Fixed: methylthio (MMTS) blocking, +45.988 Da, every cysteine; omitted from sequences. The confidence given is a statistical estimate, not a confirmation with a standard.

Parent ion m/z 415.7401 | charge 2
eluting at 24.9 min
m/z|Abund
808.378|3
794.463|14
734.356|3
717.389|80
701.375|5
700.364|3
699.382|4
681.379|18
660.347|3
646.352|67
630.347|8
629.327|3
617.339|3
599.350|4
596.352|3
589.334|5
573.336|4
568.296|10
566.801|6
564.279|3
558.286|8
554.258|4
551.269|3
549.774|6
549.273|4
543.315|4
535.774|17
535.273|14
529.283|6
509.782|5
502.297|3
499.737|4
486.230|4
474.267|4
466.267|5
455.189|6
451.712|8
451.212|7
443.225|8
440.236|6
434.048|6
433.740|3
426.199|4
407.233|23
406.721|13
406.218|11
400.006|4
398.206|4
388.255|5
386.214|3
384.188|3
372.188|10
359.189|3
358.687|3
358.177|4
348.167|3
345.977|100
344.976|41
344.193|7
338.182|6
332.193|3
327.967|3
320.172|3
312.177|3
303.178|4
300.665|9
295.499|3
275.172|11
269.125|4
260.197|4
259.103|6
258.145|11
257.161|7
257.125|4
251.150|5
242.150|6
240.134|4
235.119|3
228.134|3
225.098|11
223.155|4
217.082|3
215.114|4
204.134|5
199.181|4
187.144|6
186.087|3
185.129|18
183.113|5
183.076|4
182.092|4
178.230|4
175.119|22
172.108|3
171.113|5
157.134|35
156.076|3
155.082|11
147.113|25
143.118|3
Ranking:
  IAGSNLQK (confidence 0.99)
Modified residues: none
Molecular formula: C35H63N11O12
Mass error: -0.1 ppm
Share of listed intensity explained: 34%
Organism: Mus musculus
Marked peaks: y1 at 147.113, a2 at 157.134, b2 at 185.129, b3 at 242.150, y2-H2O at 257.161, y2-NH3 at 258.145, int GSN at 259.103, y2 at 275.172, int GSNL at 372.188, y3 at 388.255, b5-NH3 at 426.199, b5 at 443.225, y4 at 502.297, y5 at 589.334, y6-NH3 at 629.327, y6 at 646.352, y7-H2O at 699.382, y7-NH3 at 700.364, y7 at 717.389

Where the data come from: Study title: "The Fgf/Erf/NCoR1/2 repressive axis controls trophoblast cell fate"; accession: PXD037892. The origin of the sample is Mus musculus. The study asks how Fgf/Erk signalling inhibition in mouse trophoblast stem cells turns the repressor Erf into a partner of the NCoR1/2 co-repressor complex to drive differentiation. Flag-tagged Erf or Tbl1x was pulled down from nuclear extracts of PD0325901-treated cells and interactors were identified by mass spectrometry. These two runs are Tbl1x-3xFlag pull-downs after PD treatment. Conditions of this sample: strain: TSGFP trophoblast stem cell line; material: trophoblast stem cells; genotype: Tbl1x-3xFlag overexpression; treatment: PD0325901; dose: 3 µM; extract: anti-FLAG co-immunoprecipitation of nuclear extract, on-bead digest; method: Orbitrap Fusion Lumos. The digestion used trypsin. Peptides were fragmented with HCD.